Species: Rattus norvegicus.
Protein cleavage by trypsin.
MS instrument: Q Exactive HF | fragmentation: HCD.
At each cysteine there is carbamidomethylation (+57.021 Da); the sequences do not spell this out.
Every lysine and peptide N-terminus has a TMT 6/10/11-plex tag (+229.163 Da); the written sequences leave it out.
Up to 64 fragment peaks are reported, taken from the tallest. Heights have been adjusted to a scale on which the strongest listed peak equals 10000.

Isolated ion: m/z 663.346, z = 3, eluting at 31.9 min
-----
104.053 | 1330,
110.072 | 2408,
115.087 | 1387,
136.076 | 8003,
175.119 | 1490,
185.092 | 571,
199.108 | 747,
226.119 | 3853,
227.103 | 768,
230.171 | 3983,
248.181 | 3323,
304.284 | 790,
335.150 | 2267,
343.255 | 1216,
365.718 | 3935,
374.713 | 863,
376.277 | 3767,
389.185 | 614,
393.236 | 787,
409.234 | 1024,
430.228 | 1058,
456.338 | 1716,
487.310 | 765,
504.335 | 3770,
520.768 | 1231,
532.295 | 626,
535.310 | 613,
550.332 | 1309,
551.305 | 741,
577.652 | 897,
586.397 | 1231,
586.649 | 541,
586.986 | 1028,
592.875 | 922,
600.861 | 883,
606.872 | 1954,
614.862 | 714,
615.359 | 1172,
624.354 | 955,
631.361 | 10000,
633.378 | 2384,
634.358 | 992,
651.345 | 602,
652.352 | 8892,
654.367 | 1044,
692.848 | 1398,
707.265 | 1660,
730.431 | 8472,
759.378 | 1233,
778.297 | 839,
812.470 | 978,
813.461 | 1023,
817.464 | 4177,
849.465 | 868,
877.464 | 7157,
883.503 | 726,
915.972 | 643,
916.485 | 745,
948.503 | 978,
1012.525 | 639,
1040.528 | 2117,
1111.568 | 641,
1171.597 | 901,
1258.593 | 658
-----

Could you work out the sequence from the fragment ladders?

For the precursor at m/z 663.346 in charge state 3+, the neutral mass is 1987.016 Da.

y ladder as read from the C-terminus, with water plus a proton (19.018) as the base:
y1 376.277: +357.259 = K(+229.16)
y2 504.335: +128.058 = Q
y3 633.378: +129.043 = E
y4 730.431: +97.053 = P
y5 817.464: +87.033 = S
y6 948.503: +131.039 = M
y7 1111.568: +163.065 = Y
The gap from the last y ion to the whole peptide (MH+) is 876.46, which corresponds to an unassigned stretch

b ions in order from the N-terminus, measured from a proton (1.007):
b1 393.236: +392.229 = Y with the terminal +229.16
b3 551.305: +158.069 = a gap that could be A + S, or G + T
b4 652.352: +101.047 = T
b6 877.464: +225.112 = a gap that could be P + Q
b7 1040.528: +163.064 = Y
b9 1258.593: +218.065 = a gap that could be A + M(+15.99), or M + S

Putting the steps together: Y<gap 158.069>T<gap 225.112>YMSPEQK. This is not a full sequence.

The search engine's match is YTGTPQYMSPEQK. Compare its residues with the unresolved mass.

TG accounts for the 158.069 gap (calc. 158.069).
PQ accounts for the 225.112 gap (calc. 225.111).
Calculated mass 1987.013 Da; observed 1987.016 Da.

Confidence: 99%
Interpreted peaks:
652.35: b4+
730.43: y4+
136.08: Imm-Y
877.46: b6+
817.46: y5+
230.17: tag ion
365.72: y4++
226.12: internal PQ
504.34: y2+
376.28: y1+
633.38: y3+
1040.53: b7+
104.05: Imm-M
409.23: y5++
948.50: y6+
624.35: a4+
849.47: a6+
393.24: b1+
227.10: internal PE
487.31: y2-NH3+
199.11: internal TP
551.31: b3+
1258.59: b9+
1111.57: y7+
389.19: internal PQY
185.09: internal SP